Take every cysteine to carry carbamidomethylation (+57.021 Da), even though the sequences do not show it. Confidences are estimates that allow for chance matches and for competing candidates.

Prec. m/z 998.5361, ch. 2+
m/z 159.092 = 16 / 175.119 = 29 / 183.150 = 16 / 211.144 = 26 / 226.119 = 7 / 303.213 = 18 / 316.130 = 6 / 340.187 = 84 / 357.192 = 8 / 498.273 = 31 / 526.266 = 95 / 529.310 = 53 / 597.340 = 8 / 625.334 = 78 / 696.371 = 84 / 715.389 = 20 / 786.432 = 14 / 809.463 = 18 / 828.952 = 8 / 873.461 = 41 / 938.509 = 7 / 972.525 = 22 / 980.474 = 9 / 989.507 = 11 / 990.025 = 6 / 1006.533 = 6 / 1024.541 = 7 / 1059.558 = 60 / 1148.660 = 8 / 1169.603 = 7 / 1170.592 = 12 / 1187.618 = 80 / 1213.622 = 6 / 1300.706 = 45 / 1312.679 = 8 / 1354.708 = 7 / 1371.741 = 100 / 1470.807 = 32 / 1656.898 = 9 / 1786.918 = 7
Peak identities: 175.12 -> y1, 303.21 -> y2, 529.31 -> y4, 715.39 -> y5, 786.43 -> y6, 873.46 -> y7, 972.53 -> y8, 1059.56 -> y9, 1187.62 -> y10, 1300.71 -> y11, 1371.74 -> y12, 1470.81 -> y13, 1656.90 -> y14, 828.95 -> y14(2+), 211.14 -> b2, 340.19 -> b3, 526.27 -> b4, 625.33 -> b5, 696.37 -> b6, 809.46 -> b7, 1024.54 -> b9, 1169.60 -> y10-H2O, 1170.59 -> y10-NH3, 1354.71 -> y12-NH3, 1006.53 -> b9-H2O, 183.15 -> a2, 498.27 -> a4, 597.34 -> a5, 990.03 -> prec-NH3(2+), 316.13 -> int. EW, 357.19 -> int. WVA, 159.09 -> imm W
Peptide matches:
1. (+26.02)-LAEWVAIQSVSAWPEKR: 0.90
Modifications: an acetaldehyde adduct on the N-terminus; Calculated monoisotopic mass: 1995.0578 Da; Mass error: -0.1 ppm; Backbone bonds with an ion: 14 of 16; Source protein: Cytosolic non-specific dipeptidase (Cndp2, Q9D1A2); Neutral mass: 1995.058 Da; Order not shown by the fragments: L1-A2, P14-E15

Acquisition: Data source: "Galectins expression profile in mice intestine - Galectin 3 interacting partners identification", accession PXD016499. The origin of the sample is Mus musculus. Sample details: strain: C57BL/6; material: jejunum enterocytes. Peptides were generated by digestion with trypsin. Fragmentation technique: HCD.